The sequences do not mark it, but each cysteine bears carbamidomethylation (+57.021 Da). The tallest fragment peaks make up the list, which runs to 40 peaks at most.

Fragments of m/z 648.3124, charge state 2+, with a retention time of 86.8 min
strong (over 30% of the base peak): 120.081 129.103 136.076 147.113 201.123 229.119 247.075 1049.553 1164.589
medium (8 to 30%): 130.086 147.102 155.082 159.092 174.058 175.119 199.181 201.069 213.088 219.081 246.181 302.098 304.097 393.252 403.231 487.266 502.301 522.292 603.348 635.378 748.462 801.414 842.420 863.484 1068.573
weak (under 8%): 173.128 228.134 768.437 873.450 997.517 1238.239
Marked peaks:
120.081  imm F
201.123  int(DL-28)
1164.589  y10
129.103  y1-18
147.113  y1
1049.553  y9
229.119  int(DL)
247.075  b2
863.484  y7
393.252  y3
219.081  a2
304.097  b3
522.292  y4
635.378  y5
130.086  y1-17
748.462  y6
302.098  int(DGE)
246.181  y2
Shortlist:
* MDGEDLLEFVK (very strong, 99%)
Calculated monoisotopic mass: 1294.6115 Da; Error: -1.0 ppm; Matched intensity: 67%; Cleavages seen: 10 of 10; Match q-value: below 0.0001; Source protein: EF-hand domain-containing protein (A0A3Q7EVQ8); Organism: Solanum lycopersicum; Residues the ladder does not order: none

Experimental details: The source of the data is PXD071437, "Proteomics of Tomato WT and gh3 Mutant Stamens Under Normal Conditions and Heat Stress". Sample source (organism): Solanum lycopersicum. Sample conditions: strain: Micro-Tom; material: stamens from 10 mm floral buds. Cleavage enzyme: trypsin. Run on Q Exactive.